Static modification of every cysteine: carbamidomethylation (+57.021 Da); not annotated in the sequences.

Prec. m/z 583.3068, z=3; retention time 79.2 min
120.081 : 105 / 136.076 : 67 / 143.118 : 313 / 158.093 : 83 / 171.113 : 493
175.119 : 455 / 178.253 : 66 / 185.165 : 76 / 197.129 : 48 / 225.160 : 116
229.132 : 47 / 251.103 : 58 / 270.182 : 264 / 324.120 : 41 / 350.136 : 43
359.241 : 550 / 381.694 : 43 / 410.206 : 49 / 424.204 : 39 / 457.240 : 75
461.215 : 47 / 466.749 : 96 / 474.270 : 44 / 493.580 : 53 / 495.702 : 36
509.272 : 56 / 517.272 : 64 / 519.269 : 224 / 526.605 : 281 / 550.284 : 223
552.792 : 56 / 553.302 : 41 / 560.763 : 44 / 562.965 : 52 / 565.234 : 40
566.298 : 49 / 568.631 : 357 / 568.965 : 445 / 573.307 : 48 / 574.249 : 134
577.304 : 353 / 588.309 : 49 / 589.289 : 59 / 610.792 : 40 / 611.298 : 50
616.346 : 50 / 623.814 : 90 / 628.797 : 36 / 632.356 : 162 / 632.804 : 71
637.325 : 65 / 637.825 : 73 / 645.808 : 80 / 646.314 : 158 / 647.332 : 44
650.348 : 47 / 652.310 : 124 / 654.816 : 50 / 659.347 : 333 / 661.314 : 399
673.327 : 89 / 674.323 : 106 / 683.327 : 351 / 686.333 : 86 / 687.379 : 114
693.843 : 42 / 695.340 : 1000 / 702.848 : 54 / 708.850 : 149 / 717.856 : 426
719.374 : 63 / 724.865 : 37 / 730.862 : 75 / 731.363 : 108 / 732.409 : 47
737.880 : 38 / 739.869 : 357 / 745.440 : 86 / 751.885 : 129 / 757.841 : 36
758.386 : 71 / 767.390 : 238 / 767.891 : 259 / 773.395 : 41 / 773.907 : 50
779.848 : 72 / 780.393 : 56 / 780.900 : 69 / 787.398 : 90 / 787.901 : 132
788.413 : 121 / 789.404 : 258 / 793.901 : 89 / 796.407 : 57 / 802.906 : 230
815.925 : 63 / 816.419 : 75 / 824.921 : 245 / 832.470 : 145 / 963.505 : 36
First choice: unidentified

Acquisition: The sample analysed here came from Moorella thermoacetica ATCC 39073. Sample conditions: strain: ATCC 39073. The digestion used trypsin. How were the spectra acquired? On Orbitrap Fusion Lumos, using HCD.